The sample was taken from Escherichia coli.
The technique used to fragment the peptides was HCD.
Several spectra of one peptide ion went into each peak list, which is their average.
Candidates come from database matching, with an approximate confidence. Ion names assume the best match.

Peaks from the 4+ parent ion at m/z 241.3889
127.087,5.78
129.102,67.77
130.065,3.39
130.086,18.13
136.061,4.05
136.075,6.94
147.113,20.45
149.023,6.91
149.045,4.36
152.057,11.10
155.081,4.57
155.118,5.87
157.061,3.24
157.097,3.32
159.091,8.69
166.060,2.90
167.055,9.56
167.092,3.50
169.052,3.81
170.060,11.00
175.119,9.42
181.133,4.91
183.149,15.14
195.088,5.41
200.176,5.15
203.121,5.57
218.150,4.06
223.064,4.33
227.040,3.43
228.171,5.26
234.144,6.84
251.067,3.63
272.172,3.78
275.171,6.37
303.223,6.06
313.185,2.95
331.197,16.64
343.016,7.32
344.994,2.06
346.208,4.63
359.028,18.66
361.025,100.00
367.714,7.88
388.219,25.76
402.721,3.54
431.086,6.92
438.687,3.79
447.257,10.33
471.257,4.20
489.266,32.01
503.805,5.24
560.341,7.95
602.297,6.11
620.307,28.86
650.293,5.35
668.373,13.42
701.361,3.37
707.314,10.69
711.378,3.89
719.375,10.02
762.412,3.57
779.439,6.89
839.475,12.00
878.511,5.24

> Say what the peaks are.
147.113 is y1+ +K | 234.144 is y2+ +S | 331.197 is y3+ +P | 388.219 is y4+ +G | 489.266 is y5+ +T | 228.171 is b2+ +KV | 129.102 is y1-H2O+ | 130.086 is y1-NH3+ | 313.185 is y3-H2O+ | 157.097 is y3-H2O++ | 471.257 is y5-H2O+ | 155.118 is b3-H2O++ | 711.378 is b7-H2O+ | 200.176 is a2+

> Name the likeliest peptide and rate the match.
{"KVVM(+15.99)TGPSK": 0.99}

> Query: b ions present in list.
b2.

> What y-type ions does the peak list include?
y1, y2, y3, y4 and y5.

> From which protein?
Glyceraldehyde-3-phosphate dehydrogenase A (gapA, P0A9B2), residues 116 to 124.

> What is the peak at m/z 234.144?
m/z 234.144 represents y2+, namely the last 2 residues (SK), charge 1+.